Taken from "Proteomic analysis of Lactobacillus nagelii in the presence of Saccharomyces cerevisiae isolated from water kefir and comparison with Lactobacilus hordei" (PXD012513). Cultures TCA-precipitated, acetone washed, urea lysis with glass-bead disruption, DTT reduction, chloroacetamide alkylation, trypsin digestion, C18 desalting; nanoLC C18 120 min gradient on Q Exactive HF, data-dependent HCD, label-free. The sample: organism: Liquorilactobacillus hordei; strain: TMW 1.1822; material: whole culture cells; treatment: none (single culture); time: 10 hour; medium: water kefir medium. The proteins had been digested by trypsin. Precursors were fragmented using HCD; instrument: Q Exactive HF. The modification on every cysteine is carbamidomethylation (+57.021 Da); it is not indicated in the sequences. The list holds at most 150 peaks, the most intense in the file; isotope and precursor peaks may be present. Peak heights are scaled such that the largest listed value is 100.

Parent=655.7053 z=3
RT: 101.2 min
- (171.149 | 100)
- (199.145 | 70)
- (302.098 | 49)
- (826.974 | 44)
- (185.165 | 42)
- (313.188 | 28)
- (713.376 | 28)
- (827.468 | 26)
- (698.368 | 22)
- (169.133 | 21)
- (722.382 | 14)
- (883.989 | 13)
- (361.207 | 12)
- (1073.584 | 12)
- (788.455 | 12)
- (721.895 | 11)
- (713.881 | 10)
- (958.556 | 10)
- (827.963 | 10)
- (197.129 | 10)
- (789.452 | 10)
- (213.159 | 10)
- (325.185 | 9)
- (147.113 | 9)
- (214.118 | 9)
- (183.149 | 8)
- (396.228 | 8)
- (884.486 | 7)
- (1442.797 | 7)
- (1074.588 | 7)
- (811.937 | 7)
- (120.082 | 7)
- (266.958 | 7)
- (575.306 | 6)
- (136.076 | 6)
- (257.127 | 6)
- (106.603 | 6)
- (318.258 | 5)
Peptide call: VVNPLGQAIDGLGEIKVDK [probable, 90%]
Elemental formula: C87H149N23O28
Error: -0.1 ppm
Matched intensity: 68%
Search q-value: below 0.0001
Residues the ladder does not order: P4-L5, G6-I9, G11-L12, G13-K16, V17-D18
Identified fragments: y1 (147.113), a2 (171.149), b2 (199.145), internal VN (214.118), internal GQA (257.127), b3 (313.188), internal NPL (325.185), y3 (361.207), internal PLGQ (396.228), y14-NH3++ (713.376), y14-NH3++ M+1 (713.881), y14++ (721.895), y7 (788.455), y7 M+1 (789.452), y16++ (826.974), y16++ M+1 (827.468), y16++ M+2 (827.963), y17++ (883.989), y17++ M+1 (884.486), y9 (958.556), y10 (1073.584), y10 M+1 (1074.588), y14 (1442.797)